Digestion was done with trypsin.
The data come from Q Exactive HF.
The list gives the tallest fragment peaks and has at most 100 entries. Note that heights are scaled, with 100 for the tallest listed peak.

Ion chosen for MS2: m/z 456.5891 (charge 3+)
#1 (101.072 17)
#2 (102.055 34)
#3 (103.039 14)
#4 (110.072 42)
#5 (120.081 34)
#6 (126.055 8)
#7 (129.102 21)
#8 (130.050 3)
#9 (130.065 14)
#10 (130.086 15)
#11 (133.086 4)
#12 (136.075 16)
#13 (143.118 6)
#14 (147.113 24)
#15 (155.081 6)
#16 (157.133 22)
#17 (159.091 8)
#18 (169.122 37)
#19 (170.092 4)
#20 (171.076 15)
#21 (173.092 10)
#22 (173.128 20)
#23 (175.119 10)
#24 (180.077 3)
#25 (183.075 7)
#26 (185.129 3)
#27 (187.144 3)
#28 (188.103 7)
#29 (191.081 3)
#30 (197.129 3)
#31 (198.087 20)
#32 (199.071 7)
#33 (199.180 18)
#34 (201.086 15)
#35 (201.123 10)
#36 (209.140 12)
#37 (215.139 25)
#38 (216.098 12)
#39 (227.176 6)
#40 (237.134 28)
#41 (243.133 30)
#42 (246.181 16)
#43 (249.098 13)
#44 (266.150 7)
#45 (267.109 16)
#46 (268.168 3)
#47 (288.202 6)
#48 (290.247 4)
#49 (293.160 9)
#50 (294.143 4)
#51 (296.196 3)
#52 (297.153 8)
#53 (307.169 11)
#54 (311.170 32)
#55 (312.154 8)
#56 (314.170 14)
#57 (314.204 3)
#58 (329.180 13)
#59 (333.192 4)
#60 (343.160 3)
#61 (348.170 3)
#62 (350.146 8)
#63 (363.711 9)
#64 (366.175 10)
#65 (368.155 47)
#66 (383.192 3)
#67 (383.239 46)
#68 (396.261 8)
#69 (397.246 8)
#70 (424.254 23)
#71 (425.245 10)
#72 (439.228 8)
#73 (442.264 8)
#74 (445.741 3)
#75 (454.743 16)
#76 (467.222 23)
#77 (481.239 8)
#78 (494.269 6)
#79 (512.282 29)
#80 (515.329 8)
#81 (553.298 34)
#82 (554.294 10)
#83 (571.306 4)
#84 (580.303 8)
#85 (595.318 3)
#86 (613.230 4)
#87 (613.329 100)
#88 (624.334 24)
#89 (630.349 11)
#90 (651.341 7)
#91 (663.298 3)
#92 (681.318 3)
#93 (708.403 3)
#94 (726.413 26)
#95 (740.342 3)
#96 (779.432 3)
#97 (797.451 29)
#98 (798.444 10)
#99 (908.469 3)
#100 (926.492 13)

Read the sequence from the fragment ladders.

In neutral form, the 3+ precursor at m/z 456.5891 has a mass of 1366.745 Da.

y ladder, read from the C-terminal end, beginning with water plus a proton (19.018):
y1 147.113: +128.095 = K
y2 246.181: +99.068 = V
y3 383.239: +137.058 = H
y4 512.282: +129.043 = E
y5 613.329: +101.047 = T
y6 726.413: +113.084 = L/I
y7 797.451: +71.038 = A
y8 926.492: +129.041 = E
Gap between the last y ion and the whole peptide (MH+): 441.26 = a stretch that the mass alone does not identify

b series (read from the N-terminus; start 1.007, a proton):
b2 216.098: +215.091 = a gap that fits N + T, or Q + S (order open)
b3 329.180: +113.082 = L/I
b4 442.264: +113.084 = L/I
b5 571.306: +129.042 = E

That gives {215.091}LLEALTEHVK; these steps do not settle the rest. Leu and Ile weigh the same, so both are written L.

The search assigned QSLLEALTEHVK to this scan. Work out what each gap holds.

QS weighs 215.091, for the gap of 215.091.
Peptide mass: 1366.746 Da (calculated).

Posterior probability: 0.99
Marked peaks: 101.072 (a(1)), 102.055 (imm(E)), 110.072 (imm(H)), 129.102 (y(1)-H2O), 130.086 (y(1)-NH3), 147.113 (y(1)), 157.133 (internal-AL-CO), 173.092 (internal-EA-CO), 173.128 (internal-SL-CO), 183.075 (internal-EA-H2O), 185.129 (internal-AL), 187.144 (internal-LT-CO), 188.103 (a(2)), 197.129 (internal-LT-H2O), 198.087 (b(2)-H2O), 199.071 (b(2)-NH3), 199.180 (internal-LL-CO), 201.086 (internal-EA), 201.123 (internal-SL), 209.140 (internal-HV-CO), 215.139 (internal-LT), 216.098 (b(2)), 227.176 (internal-LL), 237.134 (internal-HV), 243.133 (internal-LE), 246.181 (y(2)), 249.098 (internal-EH-H2O), 267.109 (internal-EH), 296.196 (internal-SLL-H2O), 307.169 (y(5)^2), 311.170 (b(3)-H2O), 312.154 (b(3)-NH3), 314.170 (internal-LEA), 314.204 (internal-SLL), 329.180 (b(3)), 350.146 (internal-TEH-H2O), 363.711 (y(6)^2), 366.175 (internal-EHV), 368.155 (internal-TEH), 383.239 (y(3)), 424.254 (b(4)-H2O), 442.264 (b(4)), 454.743 (y(8)-H2O^2), 467.222 (internal-TEHV), 481.239 (internal-LTEH), 494.269 (y(4)-H2O), 512.282 (y(4)), 553.298 (b(5)-H2O), 571.306 (b(5)), 595.318 (y(5)-H2O), 613.329 (y(5)), 624.334 (b(6)-H2O), 708.403 (y(6)-H2O), 726.413 (y(6)), 779.432 (y(7)-H2O), 797.451 (y(7)), 926.492 (y(8))